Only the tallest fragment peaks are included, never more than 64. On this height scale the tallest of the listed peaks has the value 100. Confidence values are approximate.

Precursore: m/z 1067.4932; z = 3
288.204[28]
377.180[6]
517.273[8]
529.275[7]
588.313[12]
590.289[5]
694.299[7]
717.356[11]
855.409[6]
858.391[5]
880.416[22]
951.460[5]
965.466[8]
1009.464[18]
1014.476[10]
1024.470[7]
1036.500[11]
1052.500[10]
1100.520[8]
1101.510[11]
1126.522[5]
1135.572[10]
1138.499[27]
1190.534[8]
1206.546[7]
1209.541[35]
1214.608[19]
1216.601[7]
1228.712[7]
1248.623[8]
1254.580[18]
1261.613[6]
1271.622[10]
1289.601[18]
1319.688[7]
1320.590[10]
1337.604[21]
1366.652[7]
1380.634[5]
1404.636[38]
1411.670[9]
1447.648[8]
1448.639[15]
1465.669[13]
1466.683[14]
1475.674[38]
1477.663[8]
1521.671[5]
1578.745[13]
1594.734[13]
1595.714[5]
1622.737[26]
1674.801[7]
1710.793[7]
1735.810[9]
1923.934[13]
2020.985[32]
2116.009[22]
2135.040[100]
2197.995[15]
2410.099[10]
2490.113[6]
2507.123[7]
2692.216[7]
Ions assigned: y2 = 288.20, y5 = 517.27, y6 = 588.31, y7 = 717.36, y8 = 880.42, y9 = 1009.46, y10 = 1138.50, y11 = 1209.54, y12 = 1337.60, y13 = 1465.67, y14 = 1578.75, b11 = 1190.53, b12 = 1289.60, b13 = 1404.64, b14 = 1475.67, b15 = 1622.74, b16 = 1735.81, y12-NH3 = 1320.59, y13-H2O = 1447.65, y13-NH3 = 1448.64, b13-NH3++ = 694.30, b14-CH4SO = 1411.67, a12 = 1261.61, y13 iso1 = 1466.68
Peptide candidates: {"LAGGNHLHEM[Oxidation]NVDAFLQQAEEYEAGGDLR": "98%"}
Modified residues: oxidation on M10
Calculated mass: 3199.4629 Da
Mass error: -1.6 ppm
Share of listed intensity explained: 47%
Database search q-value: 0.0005
From protein: Peptidase M48 domain-containing protein (SRIMR7_27210, A0ABY3Z8P2)

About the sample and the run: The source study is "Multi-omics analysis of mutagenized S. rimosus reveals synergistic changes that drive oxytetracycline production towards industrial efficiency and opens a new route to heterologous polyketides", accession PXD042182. Source species: Streptomyces rimosus subsp. rimosus. Digestion was done with trypsin. Run on Q Exactive HF. The software merged each recognised isotope cluster into one peak at charge 1.